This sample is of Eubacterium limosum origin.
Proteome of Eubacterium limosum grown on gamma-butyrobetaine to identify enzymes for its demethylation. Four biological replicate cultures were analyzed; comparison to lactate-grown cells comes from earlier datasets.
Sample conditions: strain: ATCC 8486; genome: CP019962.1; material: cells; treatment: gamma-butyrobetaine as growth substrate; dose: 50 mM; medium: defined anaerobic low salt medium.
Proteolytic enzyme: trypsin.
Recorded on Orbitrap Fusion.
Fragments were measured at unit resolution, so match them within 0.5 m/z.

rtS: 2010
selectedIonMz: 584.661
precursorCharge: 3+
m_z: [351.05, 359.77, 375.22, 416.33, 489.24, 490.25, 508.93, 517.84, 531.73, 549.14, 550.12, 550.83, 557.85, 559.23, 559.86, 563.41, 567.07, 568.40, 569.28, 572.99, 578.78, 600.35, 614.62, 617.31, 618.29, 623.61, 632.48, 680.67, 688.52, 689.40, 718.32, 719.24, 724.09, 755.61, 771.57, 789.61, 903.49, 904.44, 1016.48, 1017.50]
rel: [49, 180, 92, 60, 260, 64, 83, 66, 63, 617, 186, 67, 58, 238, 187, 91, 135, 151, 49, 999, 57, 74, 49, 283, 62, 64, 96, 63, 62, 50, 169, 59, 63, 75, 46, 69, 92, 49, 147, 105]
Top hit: ELSLHILDITQNSIR
Estimated confidence: 0.99
Elemental formula: C76H130N22O25
Observed mass: 1750.961 Da
Order taken from the database: E1-L2, S3-D8, S13-I14
Peak assignments: y6^2+ = 359.77 | y3 = 375.22 | y7^2+ = 416.33 | y4 = 489.24 | y4 M+1 = 490.25 | b9-H2O^2+ = 508.93 | b9^2+ = 517.84 | b10-H2O^2+ = 559.23 | b10^2+ = 568.40 | y5-NH3 = 600.35 | y5 = 617.31 | y5 M+1 = 618.29 | b11^2+ = 632.48 | y6 = 718.32 | y6 M+1 = 719.24 | y13^2+ = 755.61 | b14^2+ = 789.61 | b8-H2O = 903.49 | b8-H2O M+1 = 904.44 | b9-H2O = 1016.48 | b9-H2O M+1 = 1017.50